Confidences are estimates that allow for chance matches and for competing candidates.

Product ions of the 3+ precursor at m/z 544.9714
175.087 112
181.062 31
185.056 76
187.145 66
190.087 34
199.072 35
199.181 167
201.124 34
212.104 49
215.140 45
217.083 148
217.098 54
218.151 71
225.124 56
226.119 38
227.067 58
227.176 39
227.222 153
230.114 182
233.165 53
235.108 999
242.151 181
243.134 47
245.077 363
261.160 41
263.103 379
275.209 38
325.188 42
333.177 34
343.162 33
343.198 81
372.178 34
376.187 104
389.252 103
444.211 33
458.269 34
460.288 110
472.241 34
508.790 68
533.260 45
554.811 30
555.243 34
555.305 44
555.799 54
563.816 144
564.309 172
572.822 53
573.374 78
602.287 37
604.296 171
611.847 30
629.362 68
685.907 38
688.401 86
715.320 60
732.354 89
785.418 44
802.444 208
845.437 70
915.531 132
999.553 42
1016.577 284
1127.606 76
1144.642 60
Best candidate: DFLLQTLNDLANKK
How sure: 99%
Modified residues: none | Molecular formula: C73H121N19O23 | Share of listed intensity explained: 68% | Bond coverage: 11 of 13 | Source protein: Guanine nucleotide-binding protein-like 3 (gnl3, Q6DRP2) | Taxon: Danio rerio | Order not shown by the fragments: D1-F2
Ion assignments: 187.15 [internal-TL-28] | 199.18 [internal-LL-28] | 212.10 [internal-QT-18] | 215.14 [internal-TL] | 227.18 [internal-LL] | 230.11 [internal-QT] | 233.17 [internal-FL-28] | 235.11 [a2] | 242.15 [internal-LQ] | 261.16 [internal-FL] | 263.10 [b2] | 275.21 [y2] | 325.19 [internal-LQT-18] | 343.16 [internal-LND] | 343.20 [internal-LQT] | 376.19 [b3] | 389.25 [y3] | 444.21 [internal-TLND] | 458.27 [y8(2+)] | 460.29 [y4] | 508.79 [y9(2+)] | 563.82 [y10-18(2+)] | 564.31 [y10-17(2+)] | 572.82 [y10(2+)] | 573.37 [y5] | 629.36 [y11(2+)] | 685.91 [y12(2+)] | 688.40 [y6] | 785.42 [y7-17] | 802.44 [y7] | 915.53 [y8] | 999.55 [y9-17] | 1016.58 [y9] | 1127.61 [y10-17] | 1144.64 [y10]

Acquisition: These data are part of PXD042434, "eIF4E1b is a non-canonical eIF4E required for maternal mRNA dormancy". The sample originates from Danio rerio. Cleaved with trypsin. The peptide ions were fragmented by HCD.